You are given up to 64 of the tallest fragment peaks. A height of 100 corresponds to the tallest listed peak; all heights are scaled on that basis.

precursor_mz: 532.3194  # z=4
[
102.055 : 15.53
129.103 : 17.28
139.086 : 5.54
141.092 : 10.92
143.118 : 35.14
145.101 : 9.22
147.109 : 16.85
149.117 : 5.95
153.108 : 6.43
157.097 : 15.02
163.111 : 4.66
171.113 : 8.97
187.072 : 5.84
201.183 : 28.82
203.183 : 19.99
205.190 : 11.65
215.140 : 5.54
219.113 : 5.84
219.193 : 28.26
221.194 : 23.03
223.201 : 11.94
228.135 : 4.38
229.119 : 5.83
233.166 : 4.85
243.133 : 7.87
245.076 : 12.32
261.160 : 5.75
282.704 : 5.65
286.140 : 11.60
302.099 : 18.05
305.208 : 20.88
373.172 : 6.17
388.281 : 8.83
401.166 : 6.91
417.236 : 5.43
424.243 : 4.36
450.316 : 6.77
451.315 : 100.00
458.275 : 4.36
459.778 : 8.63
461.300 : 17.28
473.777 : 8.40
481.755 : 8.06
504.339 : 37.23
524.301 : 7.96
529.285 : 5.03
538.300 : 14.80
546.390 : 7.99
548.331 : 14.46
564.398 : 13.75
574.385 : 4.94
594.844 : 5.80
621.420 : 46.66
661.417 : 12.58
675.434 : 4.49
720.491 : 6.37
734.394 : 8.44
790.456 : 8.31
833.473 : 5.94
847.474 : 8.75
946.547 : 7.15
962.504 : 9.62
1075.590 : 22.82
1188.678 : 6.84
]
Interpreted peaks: 451.32 y(1), 564.40 y(2), 282.70 y(2)^2, 621.42 y(3), 720.49 y(4), 546.39 b(2), 661.42 b(3), 790.46 b(4), 847.47 b(5), 424.24 b(5)^2, 946.55 b(6), 473.78 b(6)^2, 1075.59 b(7), 538.30 b(7)^2, 1188.68 b(8), 594.84 b(8)^2, 228.14 AVG internal, 286.14 EGV internal, 302.10 DEG internal, 401.17 DEGV internal, 734.39 K[iTRAQ8plex]DEG internal, 102.06 imm(E)
Top candidate: LK[iTRAQ8plex]DEGVELFAVGIK[iTRAQ8plex] (confidence 99%)
Mods: an iTRAQ 8-plex tag on K2 and an iTRAQ 8-plex tag on K14
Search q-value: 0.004
Observed mass: 2125.248 Da
Order not fixed by the main ion series: L1-K2, F9-A10

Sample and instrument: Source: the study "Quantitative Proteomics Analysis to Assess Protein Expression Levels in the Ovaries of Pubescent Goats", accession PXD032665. Organism of origin: Capra hircus. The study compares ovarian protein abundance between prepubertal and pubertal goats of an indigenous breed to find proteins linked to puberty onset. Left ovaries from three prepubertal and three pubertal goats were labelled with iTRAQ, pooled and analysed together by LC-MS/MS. The sample: strain: Anhui white goat; material: ovary; itraq mix: prepubertal and pubertal ovaries. Digestion enzyme: trypsin. The mass spectrometer used for acquisition was Q Exactive HF.